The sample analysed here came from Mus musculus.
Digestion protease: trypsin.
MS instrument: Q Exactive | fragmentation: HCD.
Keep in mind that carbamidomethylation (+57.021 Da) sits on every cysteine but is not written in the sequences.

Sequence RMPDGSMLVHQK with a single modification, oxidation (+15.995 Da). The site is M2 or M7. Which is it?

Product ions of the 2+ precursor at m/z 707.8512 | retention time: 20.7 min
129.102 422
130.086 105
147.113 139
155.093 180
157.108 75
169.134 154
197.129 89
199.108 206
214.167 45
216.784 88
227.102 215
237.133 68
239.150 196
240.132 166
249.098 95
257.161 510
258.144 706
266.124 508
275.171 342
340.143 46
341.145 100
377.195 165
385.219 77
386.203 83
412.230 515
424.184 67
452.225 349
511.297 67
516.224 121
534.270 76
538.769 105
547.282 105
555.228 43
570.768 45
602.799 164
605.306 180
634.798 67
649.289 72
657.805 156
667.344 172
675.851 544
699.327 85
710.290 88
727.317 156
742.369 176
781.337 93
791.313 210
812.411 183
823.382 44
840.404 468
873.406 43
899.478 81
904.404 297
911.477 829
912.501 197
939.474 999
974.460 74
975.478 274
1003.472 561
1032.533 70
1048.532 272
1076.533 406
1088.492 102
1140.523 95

Site: M2. Peptide: RM[Oxidation]PDGSMLVHQK. A fit to b4 at 516.224 and y8 at 899.478 is obtained with M2 and not with M7.

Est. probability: 0.99
Explained peaks: y1-H2O 129.10, y1-NH3 130.09, y1 147.11, y2-H2O 257.16, y2-NH3 258.14, y2 275.17, y3 412.23, b4-CH4SO 452.23, y4 511.30, b4 516.22, y10-H2O++ 547.28, b10++ 570.77, b11++ 634.80, precursor-CH4SO++ 675.85, b7-CH4SO 727.32, b7 791.31, b8-CH4SO 840.40, y8 899.48, b8 904.40, b9-CH4SO 939.47, a9 975.48, b9 1003.47, b10-CH4SO 1076.53, b10 1140.52
Likely co-fragmented peptide: VPENTMHAMQQK, 2+, precursor 707.33. Ions: b2 197.13, y4 534.27, y5 605.31, y6 742.37, y7 873.41, y8 974.46, y9 1088.49